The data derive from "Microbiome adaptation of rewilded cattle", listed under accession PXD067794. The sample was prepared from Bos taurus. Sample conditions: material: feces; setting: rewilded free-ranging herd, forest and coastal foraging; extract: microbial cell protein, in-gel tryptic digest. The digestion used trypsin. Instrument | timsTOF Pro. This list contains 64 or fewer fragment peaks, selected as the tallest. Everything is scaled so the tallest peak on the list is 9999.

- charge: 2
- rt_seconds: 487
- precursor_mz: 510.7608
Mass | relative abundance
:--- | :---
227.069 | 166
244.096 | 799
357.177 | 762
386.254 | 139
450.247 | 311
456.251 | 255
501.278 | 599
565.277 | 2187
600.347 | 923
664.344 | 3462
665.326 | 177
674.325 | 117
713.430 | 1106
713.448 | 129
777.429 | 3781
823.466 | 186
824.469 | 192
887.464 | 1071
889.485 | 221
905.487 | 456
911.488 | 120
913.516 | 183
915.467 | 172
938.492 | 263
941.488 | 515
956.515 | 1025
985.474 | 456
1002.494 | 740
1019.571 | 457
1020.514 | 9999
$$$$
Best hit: DQLVDM[Oxidation]KR 99%
Modifications: oxidation on M6
Calculated monoisotopic mass: 1019.5070 Da
Error: +0.1 ppm
Share of listed intensity explained: 80%
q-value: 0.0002
Taxon: Bos taurus
Interpreted peaks: 227.07 [b2-NH3], 244.10 [b2], 357.18 [b3], 386.25 [y3-CH4SO], 450.25 [y3], 501.28 [y4-CH4SO], 565.28 [y4], 600.35 [y5-CH4SO], 664.34 [y5], 713.43 [y6-CH4SO], 777.43 [y6], 905.49 [y7], 1020.51 [parent]